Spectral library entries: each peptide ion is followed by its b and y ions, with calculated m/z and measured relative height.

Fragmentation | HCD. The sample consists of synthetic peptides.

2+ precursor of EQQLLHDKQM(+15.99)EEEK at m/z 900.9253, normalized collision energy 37
> 147.113=32 "y1"
> 258.108=68 "b2"
> 276.155=43 "y2"
> 386.167=100 "b3"
> 405.198=11 "y3"
> 499.251=45 "b4"
> 534.241=9 "y4"
> 681.276=11 "y5"
> 749.394=11 "b6"
> 809.335=6 "y6"
> 864.421=21 "b7"
> 937.430=26 "y7"
> 992.516=11 "b8"
> 1052.456=30 "y8"
> 1189.515=43 "y9"

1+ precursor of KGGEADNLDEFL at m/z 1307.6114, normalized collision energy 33
> 186.124=3 "b2"
> 243.145=3 "b3"
> 279.170=4 "y2"
> 372.188=22 "b4"
> 443.225=41 "b5"
> 558.252=100 "b6"
> 672.295=33 "b7"
> 785.379=46 "b8"
> 900.406=75 "b9"
> 1029.448=35 "b10"
> 1176.517=21 "b11"
> 1179.516=1 "y11"

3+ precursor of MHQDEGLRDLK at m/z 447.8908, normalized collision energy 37
> 147.113=82 "y1"
> 260.197=54 "y2"
> 269.107=100 "b2"
> 397.165=10 "b3"
> 484.224=2 "b8^2"
> 512.192=6 "b4"
> 531.325=2 "y4"
> 537.283=8 "y9^2"
> 541.738=8 "b9^2"
> 605.812=4 "y10^2"
> 644.409=2 "y5"
> 701.430=19 "y6"
> 830.473=16 "y7"
> 945.500=19 "y8"
> 1073.559=6 "y9"

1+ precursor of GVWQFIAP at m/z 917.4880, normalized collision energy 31
> 116.071=6 "y1"
> 157.097=6 "b2"
> 187.108=21 "y2"
> 343.176=39 "b3"
> 471.235=31 "b4"
> 618.303=100 "b5"
> 731.388=42 "b6"
> 802.425=30 "b7"

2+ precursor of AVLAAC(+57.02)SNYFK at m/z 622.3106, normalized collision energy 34
> 147.113=19 "y1"
> 171.113=100 "b2"
> 284.197=48 "b3"
> 294.181=19 "y2"
> 355.234=11 "b4"
> 409.679=5 "y6^2"
> 426.271=1 "b5"
> 445.197=5 "y7^2"
> 457.245=18 "y3"
> 571.287=12 "y4"
> 658.320=33 "y5"
> 818.350=51 "y6"
> 889.387=98 "y7"
> 960.424=100 "y8"
> 1073.508=49 "y9"

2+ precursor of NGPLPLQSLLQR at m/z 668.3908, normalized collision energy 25
> 172.072=1 "b2"
> 175.119=5 "y1"
> 269.124=18 "b3"
> 303.178=3 "y2"
> 382.208=13 "b4"
> 416.262=3 "y3"
> 477.790=36 "y8^2"
> 582.859=23 "y10^2"
> 592.345=1 "b6"
> 611.369=14 "y11^2"
> 616.378=13 "y5"
> 744.436=10 "y6"
> 857.520=4 "y7"
> 954.573=100 "y8"
> 1067.657=4 "y9"
> 1164.710=3 "y10"

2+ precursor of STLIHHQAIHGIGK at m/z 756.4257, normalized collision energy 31
> 147.113=10 "y1"
> 189.087=18 "b2"
> 204.134=52 "y2"
> 302.171=42 "b3"
> 317.218=18 "y3"
> 374.240=91 "y4"
> 415.255=16 "b4"
> 444.738=8 "b8^2"
> 480.772=12 "y9^2"
> 511.299=64 "y5"
> 549.302=59 "y10^2"
> 552.314=43 "b5"
> 569.809=24 "b10^2"
> 598.320=100 "b11^2"
> 605.844=11 "y11^2"
> 624.383=10 "y6"
> 654.862=24 "b12^2"
> 662.386=14 "y12^2"
> 683.373=17 "b13^2"
> 689.373=26 "b6"
> 695.420=22 "y7"
> 817.432=30 "b7"
> 823.478=25 "y8"
> 888.469=44 "b8"
> 960.537=87 "y9"
> 1001.553=52 "b9"
> 1097.596=61 "y10"
> 1138.612=13 "b10"
> 1195.633=10 "b11"
> 1308.717=9 "b12"

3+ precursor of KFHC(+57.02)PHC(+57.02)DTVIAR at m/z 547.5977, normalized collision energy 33
> 175.119=47 "y1"
> 246.156=12 "y2"
> 276.171=17 "b2"
> 359.240=19 "y3"
> 404.190=30 "b6^2"
> 413.230=14 "b3"
> 417.711=6 "y7^2"
> 458.309=19 "y4"
> 484.205=11 "b7^2"
> 486.240=100 "y8^2"
> 534.766=37 "y9^2"
> 541.718=12 "b8^2"
> 559.356=52 "y5"
> 573.260=9 "b4"
> 592.242=9 "b9^2"
> 614.782=48 "y10^2"
> 641.776=8 "b10^2"
> 674.383=47 "y6"
> 683.311=72 "y11^2"
> 698.318=3 "b11^2"
> 756.845=69 "y12^2"
> 807.372=3 "b6"
> 834.414=67 "y7"
> 971.473=11 "y8"
> 1068.526=64 "y9"
> 1228.556=11 "y10"

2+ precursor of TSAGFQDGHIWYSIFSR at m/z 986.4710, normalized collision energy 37
> 175.119=28 "y1"
> 189.087=12 "b2"
> 262.151=8 "y2"
> 317.146=5 "b4"
> 409.219=16 "y3"
> 522.303=13 "y4"
> 609.336=30 "y5"
> 772.399=38 "y6"
> 901.380=16 "b9"
> 958.478=100 "y7"
> 1014.464=4 "b10"
> 1071.562=48 "y8"
> 1208.621=14 "y9"
> 1265.643=36 "y10"
> 1380.670=19 "y11"
> 1508.728=12 "y12"

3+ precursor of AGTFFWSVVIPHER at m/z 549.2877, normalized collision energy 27
> 129.066=3 "b2"
> 175.119=3 "y1"
> 230.114=10 "b3"
> 269.640=23 "y4^2"
> 304.162=2 "y2"
> 326.182=6 "y5^2"
> 375.716=3 "y6^2"
> 377.182=3 "b4"
> 425.251=3 "y7^2"
> 441.220=4 "y3"
> 468.767=8 "y8^2"
> 524.250=2 "b5"
> 538.273=100 "y4"
> 561.806=19 "y9^2"
> 635.341=17 "y10^2"
> 651.357=26 "y5"
> 708.875=7 "y11^2"
> 750.426=31 "y6"
> 759.399=1 "y12^2"
> 787.909=2 "y13^2"
> 849.494=10 "y7"
> 936.526=20 "y8"
> 1122.605=3 "y9"